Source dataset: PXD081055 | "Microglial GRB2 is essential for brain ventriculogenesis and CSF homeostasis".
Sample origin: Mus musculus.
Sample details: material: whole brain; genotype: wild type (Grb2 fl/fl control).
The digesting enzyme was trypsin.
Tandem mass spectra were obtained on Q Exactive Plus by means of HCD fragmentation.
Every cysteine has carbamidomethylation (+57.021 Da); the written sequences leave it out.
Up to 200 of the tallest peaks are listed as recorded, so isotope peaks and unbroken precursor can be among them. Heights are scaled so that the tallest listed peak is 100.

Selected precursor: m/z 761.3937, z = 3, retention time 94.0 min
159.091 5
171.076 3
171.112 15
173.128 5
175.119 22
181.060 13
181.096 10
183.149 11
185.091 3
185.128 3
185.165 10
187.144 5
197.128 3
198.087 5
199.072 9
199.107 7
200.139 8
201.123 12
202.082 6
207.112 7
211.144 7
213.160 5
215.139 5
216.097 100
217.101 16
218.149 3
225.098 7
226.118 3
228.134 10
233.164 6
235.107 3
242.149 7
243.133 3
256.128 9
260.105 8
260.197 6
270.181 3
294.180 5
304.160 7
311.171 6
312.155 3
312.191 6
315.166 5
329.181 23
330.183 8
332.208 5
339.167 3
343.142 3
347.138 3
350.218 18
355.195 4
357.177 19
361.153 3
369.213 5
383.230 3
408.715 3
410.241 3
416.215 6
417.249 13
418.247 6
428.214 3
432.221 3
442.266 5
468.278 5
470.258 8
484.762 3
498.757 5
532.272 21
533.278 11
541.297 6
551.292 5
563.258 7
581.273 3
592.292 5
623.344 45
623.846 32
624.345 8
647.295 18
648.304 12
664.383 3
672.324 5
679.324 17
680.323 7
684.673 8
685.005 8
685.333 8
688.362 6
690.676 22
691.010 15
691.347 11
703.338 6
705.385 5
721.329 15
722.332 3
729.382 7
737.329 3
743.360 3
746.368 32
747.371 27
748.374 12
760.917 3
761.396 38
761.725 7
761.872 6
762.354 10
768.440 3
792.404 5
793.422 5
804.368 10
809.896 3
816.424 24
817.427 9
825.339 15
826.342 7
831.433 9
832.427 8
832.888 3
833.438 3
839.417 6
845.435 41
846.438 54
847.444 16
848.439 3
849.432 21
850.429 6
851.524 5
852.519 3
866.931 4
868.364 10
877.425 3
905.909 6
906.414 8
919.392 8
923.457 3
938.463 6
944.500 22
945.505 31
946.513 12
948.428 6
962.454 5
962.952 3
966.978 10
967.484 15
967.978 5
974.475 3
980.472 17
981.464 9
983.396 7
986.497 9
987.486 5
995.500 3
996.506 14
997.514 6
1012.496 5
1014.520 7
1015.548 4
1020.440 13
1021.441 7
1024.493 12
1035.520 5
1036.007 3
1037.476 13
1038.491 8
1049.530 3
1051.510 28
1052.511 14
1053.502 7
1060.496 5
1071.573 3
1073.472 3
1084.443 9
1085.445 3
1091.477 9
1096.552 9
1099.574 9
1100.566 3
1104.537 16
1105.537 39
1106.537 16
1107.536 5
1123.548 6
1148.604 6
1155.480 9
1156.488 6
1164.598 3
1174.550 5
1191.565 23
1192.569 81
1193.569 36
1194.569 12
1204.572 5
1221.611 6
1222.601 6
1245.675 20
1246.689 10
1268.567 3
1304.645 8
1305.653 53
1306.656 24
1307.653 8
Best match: LVHSNLEEDPEEVRVEFIK
Certainty: probable, 90%
Lower-ranked matches: none in contention
Modified residues: none
Molecular formula: C101H160N26O34
Intensity explained: 15%
Backbone bonds with an ion: 9 of 18
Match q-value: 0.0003
Protein: Intraflagellar transport protein 22 homolog (Ift22, Q9DAI2)
Taxon: Mus musculus
Observed mass: 2281.159 Da
Residues whose order the peaks leave open: L1-V2, E8-D9, P10-E16, I18-K19
Interpreted peaks: 185.165 [a2]; 213.160 [b2]; 260.197 [y2]; 332.208 [b3-H2O]; 350.218 [b3]; 551.292 [b5]; 623.344 [y10(2+)]; 623.846 [y10(2+) 13C]; 624.345 [y10(2+) 13C2]; 664.383 [b6]; 690.676 [y17(3+)]; 691.010 [y17(3+) 13C]; 691.347 [y17(3+) 13C2]; 761.396 [precursor(3+)]; 761.725 [precursor(3+) 13C]; 793.422 [b7]; 809.896 [y13(2+)]; 923.457 [y15(2+)]; 938.463 [b16(2+)]; 966.978 [y16(2+)]; 967.484 [y16(2+) 13C]; 967.978 [y16(2+) 13C2]; 1035.520 [y17(2+)]; 1037.476 [b9]; 1245.675 [y10]; 1246.689 [y10 13C]
Looks chimeric with: SQLSCVVVDDIER (2+, m/z 760.38): 175.119 [y1]; 216.097 [b2]; 304.160 [y2]; 329.181 [b3]; 416.215 [b4]; 532.272 [y4]; 647.295 [y5]; 746.368 [y6]; 845.435 [y7]; 944.500 [y8]; 1104.537 [y9]; 1191.565 [y10]; 1304.645 [y11]